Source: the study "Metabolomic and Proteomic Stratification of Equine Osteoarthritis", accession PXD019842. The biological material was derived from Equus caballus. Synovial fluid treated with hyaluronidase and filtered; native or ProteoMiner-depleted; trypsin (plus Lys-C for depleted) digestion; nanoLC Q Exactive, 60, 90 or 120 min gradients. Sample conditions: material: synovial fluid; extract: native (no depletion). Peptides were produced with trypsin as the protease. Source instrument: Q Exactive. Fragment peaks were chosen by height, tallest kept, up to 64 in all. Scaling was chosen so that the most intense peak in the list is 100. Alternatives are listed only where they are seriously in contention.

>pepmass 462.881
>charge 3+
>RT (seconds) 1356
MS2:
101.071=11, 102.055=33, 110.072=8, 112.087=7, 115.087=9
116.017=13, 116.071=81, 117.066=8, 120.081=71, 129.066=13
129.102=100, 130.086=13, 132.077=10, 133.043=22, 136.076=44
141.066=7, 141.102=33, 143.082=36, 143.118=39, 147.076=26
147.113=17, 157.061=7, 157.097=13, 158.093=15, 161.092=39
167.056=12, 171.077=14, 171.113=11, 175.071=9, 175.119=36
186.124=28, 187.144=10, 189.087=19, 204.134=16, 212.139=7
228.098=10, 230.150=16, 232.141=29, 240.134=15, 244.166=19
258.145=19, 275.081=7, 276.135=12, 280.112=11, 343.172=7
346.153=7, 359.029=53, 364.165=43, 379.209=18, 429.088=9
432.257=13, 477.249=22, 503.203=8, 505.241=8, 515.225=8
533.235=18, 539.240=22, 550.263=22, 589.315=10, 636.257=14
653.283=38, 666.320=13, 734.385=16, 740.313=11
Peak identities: {"120.08": "imm. F", "136.08": "imm. Y", "653.28": "y(5)", "175.12": "y(1)", "232.14": "y(2)", "186.12": "b(1)", "539.24": "y(4)", "133.04": "imm. C(cam)", "550.26": "b(4)", "379.21": "y(3)", "533.24": "b(4)-NH3", "158.09": "y(1)-NH3", "636.26": "y(5)-NH3", "740.31": "y(6)", "112.09": "imm. R-NH3"}
Potential peptides:
1) [+57.0215]-KYSNPSNC[+57.0215]FGR [uncertain]
2) K[+57.0215]YSNPSNC[+57.0215]FGR [outside chance]
The doubt is over which residue is modified.
Precursor neutral mass: 1385.621 Da